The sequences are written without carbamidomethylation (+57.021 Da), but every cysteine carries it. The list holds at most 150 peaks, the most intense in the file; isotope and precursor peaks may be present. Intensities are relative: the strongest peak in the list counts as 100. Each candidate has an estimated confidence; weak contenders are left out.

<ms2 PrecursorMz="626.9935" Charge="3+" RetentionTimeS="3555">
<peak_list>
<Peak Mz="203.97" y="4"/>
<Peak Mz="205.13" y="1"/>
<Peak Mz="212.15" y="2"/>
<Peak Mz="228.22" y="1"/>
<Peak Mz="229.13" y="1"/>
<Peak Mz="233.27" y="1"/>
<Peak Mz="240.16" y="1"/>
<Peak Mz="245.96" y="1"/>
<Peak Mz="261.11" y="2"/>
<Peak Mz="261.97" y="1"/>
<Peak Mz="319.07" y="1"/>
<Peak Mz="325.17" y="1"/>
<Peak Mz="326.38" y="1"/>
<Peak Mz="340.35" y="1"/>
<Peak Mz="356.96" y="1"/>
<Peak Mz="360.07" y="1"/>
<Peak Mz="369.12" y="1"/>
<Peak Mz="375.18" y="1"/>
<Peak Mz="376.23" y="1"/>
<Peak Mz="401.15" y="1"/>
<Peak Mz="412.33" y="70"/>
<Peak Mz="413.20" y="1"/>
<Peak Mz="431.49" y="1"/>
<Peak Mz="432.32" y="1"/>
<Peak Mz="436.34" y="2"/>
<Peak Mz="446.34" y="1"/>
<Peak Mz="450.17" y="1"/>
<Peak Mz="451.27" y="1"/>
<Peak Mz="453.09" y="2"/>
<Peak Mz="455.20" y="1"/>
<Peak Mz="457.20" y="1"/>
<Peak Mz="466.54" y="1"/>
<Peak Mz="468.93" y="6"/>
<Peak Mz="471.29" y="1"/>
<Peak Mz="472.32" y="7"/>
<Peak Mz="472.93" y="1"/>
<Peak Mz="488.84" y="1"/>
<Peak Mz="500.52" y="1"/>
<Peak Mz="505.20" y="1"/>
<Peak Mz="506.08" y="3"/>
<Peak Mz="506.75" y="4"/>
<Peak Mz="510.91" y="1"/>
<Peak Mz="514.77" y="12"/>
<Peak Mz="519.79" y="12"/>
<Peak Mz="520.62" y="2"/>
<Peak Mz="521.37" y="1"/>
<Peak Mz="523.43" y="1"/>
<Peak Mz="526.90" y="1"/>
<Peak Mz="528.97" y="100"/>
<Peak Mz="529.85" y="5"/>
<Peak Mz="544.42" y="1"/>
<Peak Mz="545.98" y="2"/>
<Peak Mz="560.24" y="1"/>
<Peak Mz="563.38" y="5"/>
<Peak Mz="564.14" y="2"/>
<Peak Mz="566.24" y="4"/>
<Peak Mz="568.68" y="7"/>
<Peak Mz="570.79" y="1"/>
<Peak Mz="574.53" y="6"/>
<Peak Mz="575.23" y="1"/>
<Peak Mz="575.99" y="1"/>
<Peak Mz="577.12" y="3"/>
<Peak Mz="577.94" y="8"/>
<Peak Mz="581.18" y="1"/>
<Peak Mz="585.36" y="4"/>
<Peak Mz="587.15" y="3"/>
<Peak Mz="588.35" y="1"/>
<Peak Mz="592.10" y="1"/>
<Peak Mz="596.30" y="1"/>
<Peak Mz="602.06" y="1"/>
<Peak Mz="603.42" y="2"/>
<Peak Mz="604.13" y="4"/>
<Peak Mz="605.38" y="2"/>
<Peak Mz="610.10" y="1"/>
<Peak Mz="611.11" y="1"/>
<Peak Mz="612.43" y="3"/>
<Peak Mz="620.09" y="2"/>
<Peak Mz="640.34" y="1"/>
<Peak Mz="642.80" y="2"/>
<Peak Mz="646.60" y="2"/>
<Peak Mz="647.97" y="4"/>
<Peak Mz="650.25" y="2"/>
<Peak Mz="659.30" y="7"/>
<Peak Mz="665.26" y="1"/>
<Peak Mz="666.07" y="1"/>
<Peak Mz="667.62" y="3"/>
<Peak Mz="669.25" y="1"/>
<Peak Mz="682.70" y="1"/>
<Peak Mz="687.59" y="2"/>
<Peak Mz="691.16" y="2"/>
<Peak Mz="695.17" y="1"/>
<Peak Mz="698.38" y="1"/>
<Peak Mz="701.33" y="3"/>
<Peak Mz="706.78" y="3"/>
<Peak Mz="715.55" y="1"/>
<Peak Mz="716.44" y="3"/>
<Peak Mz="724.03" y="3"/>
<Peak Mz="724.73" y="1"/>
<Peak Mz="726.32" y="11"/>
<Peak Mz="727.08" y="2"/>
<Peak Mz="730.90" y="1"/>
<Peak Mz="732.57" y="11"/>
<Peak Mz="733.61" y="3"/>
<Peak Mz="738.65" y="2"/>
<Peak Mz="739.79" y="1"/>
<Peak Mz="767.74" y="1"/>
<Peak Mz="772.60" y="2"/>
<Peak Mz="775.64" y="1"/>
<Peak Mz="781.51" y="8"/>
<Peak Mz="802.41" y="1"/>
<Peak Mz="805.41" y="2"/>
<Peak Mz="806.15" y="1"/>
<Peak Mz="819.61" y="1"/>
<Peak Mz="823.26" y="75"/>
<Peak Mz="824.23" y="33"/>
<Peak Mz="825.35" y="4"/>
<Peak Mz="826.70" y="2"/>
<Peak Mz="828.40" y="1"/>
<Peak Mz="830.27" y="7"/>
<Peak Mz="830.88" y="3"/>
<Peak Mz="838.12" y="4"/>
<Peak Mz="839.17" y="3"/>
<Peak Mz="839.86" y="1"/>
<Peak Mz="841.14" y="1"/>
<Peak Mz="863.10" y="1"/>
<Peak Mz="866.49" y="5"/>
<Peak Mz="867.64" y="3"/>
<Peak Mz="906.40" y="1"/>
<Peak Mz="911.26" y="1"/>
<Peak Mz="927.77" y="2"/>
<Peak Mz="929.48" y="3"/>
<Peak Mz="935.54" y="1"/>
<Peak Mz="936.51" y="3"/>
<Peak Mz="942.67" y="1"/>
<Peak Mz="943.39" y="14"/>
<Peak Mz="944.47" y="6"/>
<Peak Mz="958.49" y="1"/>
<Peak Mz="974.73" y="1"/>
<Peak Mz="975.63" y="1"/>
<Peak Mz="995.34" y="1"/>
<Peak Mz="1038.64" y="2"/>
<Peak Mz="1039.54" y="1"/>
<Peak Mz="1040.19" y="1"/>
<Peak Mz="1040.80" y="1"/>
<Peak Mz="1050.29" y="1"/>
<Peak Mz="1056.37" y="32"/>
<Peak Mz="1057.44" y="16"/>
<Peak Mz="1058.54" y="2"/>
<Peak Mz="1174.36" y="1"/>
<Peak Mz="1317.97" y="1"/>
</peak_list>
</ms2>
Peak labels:
mz,ion
203.97,y2 +GK
563.38,y5 +LMD
726.32,y6 +Y
823.26,y7 +P
412.33,y7²⁺
936.51,y8 +L
468.93,y8²⁺
647.97,y11²⁺ +FPN
585.36,b5
732.57,b6 +F
943.39,b8 +PN
472.32,b8²⁺
1056.37,b9 +L
528.97,b9²⁺
453.09,b4-NH3
519.79,b9-H2O²⁺
733.61,b6 iso1
824.23,y7 iso1
944.47,b8 iso1
1057.44,b9 iso1
Candidate: KLDLDFPNLPYLMDGK
Posterior probability: 99%
Mods: none
Molecular formula: C87H135N19O25S
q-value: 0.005
Observed mass: 1877.959 Da
Specificity: one end was not made by the enzyme

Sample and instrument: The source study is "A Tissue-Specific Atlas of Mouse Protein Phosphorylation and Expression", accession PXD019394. Source species: Mus musculus. Sample conditions: run type: fraction series; material: testis; extract: phosphopeptides, SCX-IMAC enrichment; fraction: 11. The peptides come from proteins digested with trypsin. The instrument was LTQ Orbitrap, and the fragmentation method was CID. Fragment tolerance: 0.5 m/z.